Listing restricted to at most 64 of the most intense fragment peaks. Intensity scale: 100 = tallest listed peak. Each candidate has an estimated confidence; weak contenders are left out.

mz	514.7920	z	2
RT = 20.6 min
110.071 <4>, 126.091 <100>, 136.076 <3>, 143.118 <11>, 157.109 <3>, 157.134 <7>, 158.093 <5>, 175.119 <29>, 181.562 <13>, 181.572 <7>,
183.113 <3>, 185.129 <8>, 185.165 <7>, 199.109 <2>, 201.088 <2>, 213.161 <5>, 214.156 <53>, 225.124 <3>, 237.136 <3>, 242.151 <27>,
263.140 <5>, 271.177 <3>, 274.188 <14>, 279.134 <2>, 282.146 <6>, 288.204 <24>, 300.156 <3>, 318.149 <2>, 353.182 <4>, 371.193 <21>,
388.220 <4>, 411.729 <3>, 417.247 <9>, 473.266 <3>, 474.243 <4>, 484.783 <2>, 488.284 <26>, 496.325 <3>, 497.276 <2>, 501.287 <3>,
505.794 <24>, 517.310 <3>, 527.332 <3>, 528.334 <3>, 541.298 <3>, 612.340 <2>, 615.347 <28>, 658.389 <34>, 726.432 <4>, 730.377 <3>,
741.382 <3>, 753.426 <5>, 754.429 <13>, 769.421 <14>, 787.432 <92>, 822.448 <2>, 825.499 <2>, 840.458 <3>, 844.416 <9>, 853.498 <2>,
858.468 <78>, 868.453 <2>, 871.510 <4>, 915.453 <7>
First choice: K(ac)AEK(ac)AEIR
Conf.: 90%
Mods: acetylation on K1 and acetylation on K4
Formula: C44H77N13O15
Monoisotopic mass: 1027.5662 Da
Mass error: +3.1 ppm
Explained intensity: 71%
Bond coverage: 7 of 7
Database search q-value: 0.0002
From protein: Small ribosomal subunit protein eS6A (RPS6A, P0CX37)
Species: Saccharomyces cerevisiae
Observed mass: 1027.569 Da
Order not shown by the fragments: none
Peak labels:
m/z 126.09: K(ac)-NH3 immonium
m/z 787.43: y6
m/z 858.47: y7
m/z 214.16: a2
m/z 658.39: y5
m/z 175.12: y1
m/z 242.15: b2
m/z 488.28: y4
m/z 288.20: y2
m/z 371.19: b3
m/z 769.42: y6-H2O
m/z 143.12: a1
m/z 417.25: y3
m/z 282.15: EK(ac)-H2O internal
m/z 158.09: y1-NH3
m/z 353.18: b3-H2O
m/z 840.46: y7-H2O
m/z 271.18: y2-NH3
m/z 541.30: b4
m/z 300.16: EK(ac) internal
m/z 225.12: b2-NH3
m/z 157.11: y1-H2O
m/z 741.38: b6
m/z 612.34: b5
m/z 201.09: AE internal

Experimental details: Species of origin: Saccharomyces cerevisiae. Conditions of this sample: material: cells; medium: medium lacking leucine and uracil. Digestion was done with trypsin. Fragmentation: HCD; instrument: Orbitrap Eclipse.